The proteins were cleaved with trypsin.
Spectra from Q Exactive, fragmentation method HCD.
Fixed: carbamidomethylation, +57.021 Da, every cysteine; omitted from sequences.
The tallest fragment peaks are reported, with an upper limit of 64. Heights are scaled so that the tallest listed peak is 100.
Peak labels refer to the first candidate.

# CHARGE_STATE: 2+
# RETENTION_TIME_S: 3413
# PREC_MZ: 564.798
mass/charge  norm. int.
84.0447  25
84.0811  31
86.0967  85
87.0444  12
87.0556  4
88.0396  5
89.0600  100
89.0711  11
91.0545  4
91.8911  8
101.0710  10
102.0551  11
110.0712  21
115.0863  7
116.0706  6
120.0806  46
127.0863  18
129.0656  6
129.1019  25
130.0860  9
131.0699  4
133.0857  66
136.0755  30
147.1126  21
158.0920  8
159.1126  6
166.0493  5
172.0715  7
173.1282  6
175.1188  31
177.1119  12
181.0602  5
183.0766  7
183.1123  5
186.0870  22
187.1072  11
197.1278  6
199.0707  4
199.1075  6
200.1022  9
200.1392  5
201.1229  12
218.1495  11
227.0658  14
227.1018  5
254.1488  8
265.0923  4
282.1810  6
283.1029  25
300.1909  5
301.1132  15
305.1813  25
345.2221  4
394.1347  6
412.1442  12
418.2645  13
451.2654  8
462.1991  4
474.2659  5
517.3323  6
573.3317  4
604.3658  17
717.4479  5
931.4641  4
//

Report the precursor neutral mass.
The value is 1127.581 Da, the product of (m/z − 1.00728) and 2.

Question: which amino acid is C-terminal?
It is lysine (K).

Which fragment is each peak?
147.1126 is y1, 218.1495 is y2, 305.1813 is y3, 418.2645 is y4, 517.3323 is y5, 604.3658 is y6, 717.4479 is y7, 227.0658 is b2, 412.1442 is b4, 129.1019 is y1-H2O, 130.0860 is y1-NH3, 200.1392 is y2-H2O, 201.1229 is y2-NH3, 394.1347 is b4-H2O, 84.0447 is a1, 199.0707 is a2, 282.1810 is LSV-H2O internal, 300.1909 is LSV internal, 301.1132 is DGQ internal, 84.0811 is imm(K-NH3), 86.0967 is imm(L/I), 88.0396 is imm(D), 101.0710 is imm(Q)

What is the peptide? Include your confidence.
(pyro)-QDGQLSVLSAK (confidence 99%)

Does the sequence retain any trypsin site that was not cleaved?
It has none.

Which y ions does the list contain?
y1, y2, y3, y4, y5, y6 and y7.

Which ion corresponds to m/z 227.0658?
The annotation at m/z 227.0658 is b2, which stands for the first 2 residues (QD), charge 1+.